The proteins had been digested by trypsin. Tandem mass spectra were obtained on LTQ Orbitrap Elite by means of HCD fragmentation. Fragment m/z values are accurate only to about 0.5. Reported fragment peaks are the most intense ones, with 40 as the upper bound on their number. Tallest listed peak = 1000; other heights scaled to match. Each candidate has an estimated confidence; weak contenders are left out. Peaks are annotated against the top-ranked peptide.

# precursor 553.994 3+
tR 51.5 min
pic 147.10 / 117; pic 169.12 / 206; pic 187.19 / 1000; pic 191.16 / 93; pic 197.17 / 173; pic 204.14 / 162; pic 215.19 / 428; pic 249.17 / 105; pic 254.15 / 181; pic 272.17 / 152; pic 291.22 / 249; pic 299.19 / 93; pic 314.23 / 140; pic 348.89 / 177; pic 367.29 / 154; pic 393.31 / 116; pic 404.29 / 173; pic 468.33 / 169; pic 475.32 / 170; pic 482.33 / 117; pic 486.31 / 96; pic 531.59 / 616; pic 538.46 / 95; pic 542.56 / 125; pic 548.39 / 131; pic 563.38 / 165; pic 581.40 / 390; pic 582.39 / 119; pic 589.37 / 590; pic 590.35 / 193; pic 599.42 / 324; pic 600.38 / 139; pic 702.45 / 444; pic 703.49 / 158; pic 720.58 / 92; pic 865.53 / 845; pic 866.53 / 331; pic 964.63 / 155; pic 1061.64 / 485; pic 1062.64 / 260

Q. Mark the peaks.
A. 147.10 [y1] | 204.14 [y2] | 291.22 [y3] | 404.29 [y4] | 475.32 [y5] | 589.37 [y6] | 702.45 [y7] | 865.53 [y8] | 964.63 [y9] | 1061.64 [y10] | 531.59 [y10 2+] | 215.19 [b2] | 314.23 [b3] | 486.31 [b5] | 599.42 [b6] | 348.89 [b7 2+] | 197.17 [b2-H2O] | 367.29 [b4-H2O] | 468.33 [b5-H2O] | 581.40 [b6-H2O] | 187.19 [a2] | 548.39 [p-H2O 3+] | 582.39 [b6-H2O isotope] | 590.35 [y6 isotope] | 600.38 [b6 isotope] | 703.49 [y7 isotope] | 866.53 [y8 isotope] | 1062.64 [y10 isotope]

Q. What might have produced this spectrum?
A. TLVATLPVYLNALSGK (0.99)

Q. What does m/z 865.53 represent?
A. The ion at m/z 865.53 is y8, corresponding to the last 8 residues (YLNALSGK), charge 1+.

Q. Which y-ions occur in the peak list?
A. y1, y2, y3, y4, y5, y6, y7, y8, y9 and y10.

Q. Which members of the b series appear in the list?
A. b2, b3, b5, b6 and b7.

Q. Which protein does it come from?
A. Protein translocase subunit SecA (secA, B8I1Y5, Ruminiclostridium cellulolyticum), residues 109 to 124.